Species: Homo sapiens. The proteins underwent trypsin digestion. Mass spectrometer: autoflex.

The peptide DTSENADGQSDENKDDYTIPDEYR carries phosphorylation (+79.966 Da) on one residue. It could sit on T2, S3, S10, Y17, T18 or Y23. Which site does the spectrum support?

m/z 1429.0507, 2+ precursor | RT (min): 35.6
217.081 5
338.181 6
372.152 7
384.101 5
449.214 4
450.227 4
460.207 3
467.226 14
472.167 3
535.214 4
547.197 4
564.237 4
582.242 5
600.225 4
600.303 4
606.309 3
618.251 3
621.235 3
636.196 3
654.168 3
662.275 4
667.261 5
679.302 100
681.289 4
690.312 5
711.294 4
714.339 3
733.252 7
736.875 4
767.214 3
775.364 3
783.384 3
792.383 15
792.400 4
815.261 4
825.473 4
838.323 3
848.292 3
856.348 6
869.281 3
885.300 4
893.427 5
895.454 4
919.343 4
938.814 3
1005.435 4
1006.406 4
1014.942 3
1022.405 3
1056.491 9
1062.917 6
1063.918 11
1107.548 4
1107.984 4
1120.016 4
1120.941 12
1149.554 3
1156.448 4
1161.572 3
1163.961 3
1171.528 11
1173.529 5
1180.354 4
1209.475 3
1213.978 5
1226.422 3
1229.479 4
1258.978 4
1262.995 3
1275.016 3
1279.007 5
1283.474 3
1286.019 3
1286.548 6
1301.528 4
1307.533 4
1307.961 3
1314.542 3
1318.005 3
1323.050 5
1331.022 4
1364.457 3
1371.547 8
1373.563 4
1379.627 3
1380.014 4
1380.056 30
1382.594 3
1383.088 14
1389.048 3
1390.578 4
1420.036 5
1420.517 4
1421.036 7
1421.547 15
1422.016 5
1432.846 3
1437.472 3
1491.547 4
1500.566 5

Evidence: b5 at 547.197, b7 at 733.252 and y17++ at 1062.917. Fits S10. Does not fit S3. The fragment evidence, y8 at 1056.491, y9 at 1171.528 and y10 at 1286.548, agrees with S10 but not with Y17. On the basis of b2 at 217.081, b7 at 733.252 and y17++ at 1062.917, the site that fits is S10, not T2. The modification is assigned to S10: DTSENADGQS(+79.97)DENKDDYTIPDEYR.

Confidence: almost certain
What each peak is: b2 (217.08), y2 (338.18), ADGQ internal (372.15), y3-H2O (449.21), y3 (467.23), b5 (547.20), y4-H2O (564.24), y4 (582.24), b6-H2O (600.23), y5-NH3 (662.28), y5 (679.30), b7 (733.25), y6-NH3 (775.36), y6 (792.38), y7 (893.43), y8 (1056.49), y17++ (1062.92), y9 (1171.53), y10 (1286.55), y23++ (1371.55), precursor-H3PO4++ (1380.06), precursor-H2O++ (1420.04), precursor-NH3++ (1420.52)